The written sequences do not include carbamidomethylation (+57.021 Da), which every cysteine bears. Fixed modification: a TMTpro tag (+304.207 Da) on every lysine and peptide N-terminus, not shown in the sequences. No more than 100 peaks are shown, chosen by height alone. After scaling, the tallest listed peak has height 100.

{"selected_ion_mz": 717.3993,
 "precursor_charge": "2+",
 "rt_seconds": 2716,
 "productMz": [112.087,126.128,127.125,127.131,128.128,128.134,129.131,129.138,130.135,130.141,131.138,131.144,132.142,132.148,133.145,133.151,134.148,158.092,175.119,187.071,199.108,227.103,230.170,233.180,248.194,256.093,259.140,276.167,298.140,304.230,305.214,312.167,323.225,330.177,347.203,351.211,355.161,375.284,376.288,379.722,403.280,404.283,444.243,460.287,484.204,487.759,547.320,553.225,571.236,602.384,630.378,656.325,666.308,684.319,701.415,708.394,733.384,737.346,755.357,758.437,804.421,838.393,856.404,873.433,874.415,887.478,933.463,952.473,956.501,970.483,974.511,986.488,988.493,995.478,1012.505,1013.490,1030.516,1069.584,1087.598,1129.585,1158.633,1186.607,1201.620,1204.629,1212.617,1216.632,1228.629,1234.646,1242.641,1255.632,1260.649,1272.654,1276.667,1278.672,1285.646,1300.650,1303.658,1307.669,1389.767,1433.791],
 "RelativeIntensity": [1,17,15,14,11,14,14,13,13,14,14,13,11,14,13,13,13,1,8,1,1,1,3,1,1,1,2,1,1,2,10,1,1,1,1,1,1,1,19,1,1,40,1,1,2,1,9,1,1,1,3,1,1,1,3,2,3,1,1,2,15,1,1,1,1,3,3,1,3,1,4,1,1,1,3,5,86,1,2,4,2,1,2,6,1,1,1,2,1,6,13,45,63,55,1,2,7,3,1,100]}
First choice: VPEAGESLATR - secure
Mods: only the fixed ones
Chemical formula: C55[13C]7H105N15[15N]2O21
Calculated mass: 1432.7846 Da
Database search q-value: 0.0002
Neutral mass: 1432.784 Da
Residues whose order the peaks leave open: none
Marked peaks: y1 = 175.12, y2 = 276.17, y3 = 347.20, y4 = 460.29, y5 = 547.32, y7 = 733.38, y8 = 804.42, y9 = 933.46, y10 = 1030.52, b1 = 404.28, b3 = 630.38, b4 = 701.42, b5 = 758.44, b6 = 887.48, b7 = 974.51, b8 = 1087.60, b9 = 1158.63, y1-NH3 = 158.09, y2-NH3 = 259.14, y3-NH3 = 330.18, y10-H2O = 1012.51, y10-NH3 = 1013.49, b7-H2O = 956.50, b8-H2O = 1069.58, a1 = 376.29, a3 = 602.38, parent-H2O^2 = 708.39, parent = 1433.79, int. PEA = 298.14, int. PEAG = 355.16, int. PEAGE = 484.20, int. PEAGES = 571.24, R-NH3 immonium = 112.09, tag ion = 305.21, reporter = 126.13, reporter = 127.13, reporter = 127.13, reporter = 128.13, reporter = 128.13, reporter = 129.13, reporter = 129.14, reporter = 130.14, reporter = 130.14, reporter = 131.14, reporter = 131.14, reporter = 132.14, reporter = 132.15, reporter = 133.15, reporter = 133.15, reporter = 134.15

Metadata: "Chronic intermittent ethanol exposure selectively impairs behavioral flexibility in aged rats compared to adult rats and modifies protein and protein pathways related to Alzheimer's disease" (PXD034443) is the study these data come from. The biological source of the sample is Rattus norvegicus. Conditions of this sample: material: hippocampus; time: young adult (8 weeks old at start); tmt mix: ethanol gavage and water gavage rats; fraction: 16. The protein sample was treated with trypsin for digestion. Instrument for these spectra: Q Exactive HF.